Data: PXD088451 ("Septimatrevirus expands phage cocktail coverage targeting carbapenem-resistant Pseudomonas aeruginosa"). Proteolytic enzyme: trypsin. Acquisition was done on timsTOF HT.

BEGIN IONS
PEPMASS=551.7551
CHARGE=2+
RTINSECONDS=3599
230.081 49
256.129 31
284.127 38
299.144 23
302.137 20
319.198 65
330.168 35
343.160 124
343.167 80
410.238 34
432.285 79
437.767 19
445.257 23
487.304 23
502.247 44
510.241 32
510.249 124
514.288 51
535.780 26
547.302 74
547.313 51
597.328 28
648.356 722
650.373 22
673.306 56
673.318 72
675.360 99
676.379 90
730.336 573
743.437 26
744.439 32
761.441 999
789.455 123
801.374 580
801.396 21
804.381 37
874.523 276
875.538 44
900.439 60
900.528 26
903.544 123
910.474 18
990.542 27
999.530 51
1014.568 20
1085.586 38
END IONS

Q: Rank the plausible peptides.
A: DSVAGYMFGR, 99%

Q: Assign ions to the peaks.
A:
* 284.127 = b3-18
* 302.137 = b3
* 510.249 = y4
* 673.318 = y5
* 730.336 = y6
* 801.374 = y7
* 900.439 = y8

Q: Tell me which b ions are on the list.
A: b3.

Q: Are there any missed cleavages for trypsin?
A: None.

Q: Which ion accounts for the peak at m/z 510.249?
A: m/z: 510.249 | Ion: y4 | Description: the last 4 residues (MFGR), charge 1+